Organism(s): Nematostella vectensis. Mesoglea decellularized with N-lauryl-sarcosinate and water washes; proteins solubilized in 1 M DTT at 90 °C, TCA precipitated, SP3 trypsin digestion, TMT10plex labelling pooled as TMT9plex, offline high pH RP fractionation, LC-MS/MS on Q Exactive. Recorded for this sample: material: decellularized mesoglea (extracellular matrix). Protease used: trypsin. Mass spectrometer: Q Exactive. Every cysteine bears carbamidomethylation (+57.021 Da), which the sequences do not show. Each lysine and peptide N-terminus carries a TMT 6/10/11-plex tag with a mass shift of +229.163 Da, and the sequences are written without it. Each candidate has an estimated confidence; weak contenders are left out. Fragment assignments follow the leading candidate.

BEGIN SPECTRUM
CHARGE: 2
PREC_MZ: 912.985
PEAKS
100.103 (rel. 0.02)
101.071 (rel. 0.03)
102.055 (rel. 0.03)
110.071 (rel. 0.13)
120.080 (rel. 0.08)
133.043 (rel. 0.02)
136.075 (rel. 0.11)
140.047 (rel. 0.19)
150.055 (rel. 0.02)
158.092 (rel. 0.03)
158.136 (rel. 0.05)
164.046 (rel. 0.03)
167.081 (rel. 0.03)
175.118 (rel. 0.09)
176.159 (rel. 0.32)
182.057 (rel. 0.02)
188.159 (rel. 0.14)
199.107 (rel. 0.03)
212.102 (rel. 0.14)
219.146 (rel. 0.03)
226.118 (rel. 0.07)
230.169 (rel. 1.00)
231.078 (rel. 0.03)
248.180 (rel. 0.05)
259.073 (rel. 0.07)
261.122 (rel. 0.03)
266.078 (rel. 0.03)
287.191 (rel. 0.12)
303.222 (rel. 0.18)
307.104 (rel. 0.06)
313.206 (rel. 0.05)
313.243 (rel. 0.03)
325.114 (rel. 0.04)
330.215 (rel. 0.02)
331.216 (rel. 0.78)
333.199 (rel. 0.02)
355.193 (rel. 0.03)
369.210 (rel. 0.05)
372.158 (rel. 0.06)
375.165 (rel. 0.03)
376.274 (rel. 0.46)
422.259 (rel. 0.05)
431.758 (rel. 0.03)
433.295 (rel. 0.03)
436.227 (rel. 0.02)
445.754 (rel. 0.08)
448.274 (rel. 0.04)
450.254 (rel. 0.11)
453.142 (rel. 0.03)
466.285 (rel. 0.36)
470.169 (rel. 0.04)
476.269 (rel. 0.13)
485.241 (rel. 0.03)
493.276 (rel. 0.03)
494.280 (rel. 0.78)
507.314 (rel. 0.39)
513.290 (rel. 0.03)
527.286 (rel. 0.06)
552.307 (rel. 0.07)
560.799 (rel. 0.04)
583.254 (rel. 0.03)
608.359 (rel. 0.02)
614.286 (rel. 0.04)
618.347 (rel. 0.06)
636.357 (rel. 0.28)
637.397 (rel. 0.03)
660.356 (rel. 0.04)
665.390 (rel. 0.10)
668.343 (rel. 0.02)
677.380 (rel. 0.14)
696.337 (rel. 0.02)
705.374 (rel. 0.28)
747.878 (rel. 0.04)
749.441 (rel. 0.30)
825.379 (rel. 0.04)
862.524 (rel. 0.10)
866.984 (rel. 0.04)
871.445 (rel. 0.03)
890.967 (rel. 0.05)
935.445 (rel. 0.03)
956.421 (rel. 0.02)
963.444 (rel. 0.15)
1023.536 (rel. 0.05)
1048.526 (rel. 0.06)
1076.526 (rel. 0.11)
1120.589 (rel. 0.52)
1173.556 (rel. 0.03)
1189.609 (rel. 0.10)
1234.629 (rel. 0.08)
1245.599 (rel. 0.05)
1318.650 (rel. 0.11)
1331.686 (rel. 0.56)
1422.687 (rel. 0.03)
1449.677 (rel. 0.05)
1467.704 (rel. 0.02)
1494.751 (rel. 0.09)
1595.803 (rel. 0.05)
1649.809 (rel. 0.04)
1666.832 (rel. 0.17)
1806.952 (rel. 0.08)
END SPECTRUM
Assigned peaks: none made
Ranking: none found